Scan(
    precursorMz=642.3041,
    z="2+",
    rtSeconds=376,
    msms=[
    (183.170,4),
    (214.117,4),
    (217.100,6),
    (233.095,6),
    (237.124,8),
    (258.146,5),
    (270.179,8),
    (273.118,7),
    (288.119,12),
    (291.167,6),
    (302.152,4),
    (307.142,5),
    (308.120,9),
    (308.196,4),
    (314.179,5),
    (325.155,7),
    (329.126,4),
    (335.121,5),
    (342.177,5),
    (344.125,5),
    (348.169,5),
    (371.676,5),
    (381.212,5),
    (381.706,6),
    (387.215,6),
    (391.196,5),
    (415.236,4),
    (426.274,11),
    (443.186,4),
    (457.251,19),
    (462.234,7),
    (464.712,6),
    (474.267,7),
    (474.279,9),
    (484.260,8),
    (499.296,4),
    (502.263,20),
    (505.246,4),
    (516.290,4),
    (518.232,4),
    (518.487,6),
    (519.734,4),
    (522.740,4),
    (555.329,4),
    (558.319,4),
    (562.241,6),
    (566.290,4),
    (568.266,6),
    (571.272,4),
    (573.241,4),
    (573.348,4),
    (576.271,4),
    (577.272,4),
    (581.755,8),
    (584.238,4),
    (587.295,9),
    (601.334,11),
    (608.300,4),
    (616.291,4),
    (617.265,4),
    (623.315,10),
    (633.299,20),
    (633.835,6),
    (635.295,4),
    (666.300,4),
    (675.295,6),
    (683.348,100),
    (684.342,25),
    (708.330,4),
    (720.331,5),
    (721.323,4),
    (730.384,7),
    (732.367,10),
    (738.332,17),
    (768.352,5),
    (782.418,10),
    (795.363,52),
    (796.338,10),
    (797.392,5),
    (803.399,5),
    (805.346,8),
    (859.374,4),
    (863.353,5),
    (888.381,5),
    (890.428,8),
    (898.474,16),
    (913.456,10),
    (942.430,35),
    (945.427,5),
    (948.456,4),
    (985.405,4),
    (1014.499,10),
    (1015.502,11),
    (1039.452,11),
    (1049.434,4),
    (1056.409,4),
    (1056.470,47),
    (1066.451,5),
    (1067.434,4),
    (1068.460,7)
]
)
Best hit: NINFGN[Deamidated]GANSFK [almost certain, 99%]
Theoretical neutral mass: 1282.5942 Da
Error: -0.4 ppm
Intensity explained: 27%
Protein match: Carbohydrate binding family 6 (Cthe_3012, A3DJS9)
Protein positions: 475-486
Taxon: Acetivibrio thermocellus
Interpreted peaks: y_3 +SFK (381.212), y_5 +AN (566.290), y_6 +G (623.315), y_7 +N[Deamidated] (738.332), y_8 +G (795.363), y_9 +F (942.430), y_10 +N (1056.470), b_3 +NIN (342.177), y_7-H2O (720.331), y_7-NH3 (721.323), y_10-NH3 (1039.452), y_10-H2O 2+ (519.734), y_11-H2O 2+ (576.271), b_3-NH3 (325.155), a_3 (314.179), precursor-H2O 2+ (633.299), internal ANS (273.118)

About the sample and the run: Sample: Acetivibrio thermocellus DSM 2360. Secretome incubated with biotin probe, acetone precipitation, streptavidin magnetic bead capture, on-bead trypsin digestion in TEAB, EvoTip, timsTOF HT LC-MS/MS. Recorded for this sample: strain: DSM 2360; material: secretome; medium: MTC medium with cellobiose. The protein sample was treated with trypsin for digestion. Instrument used: timsTOF HT.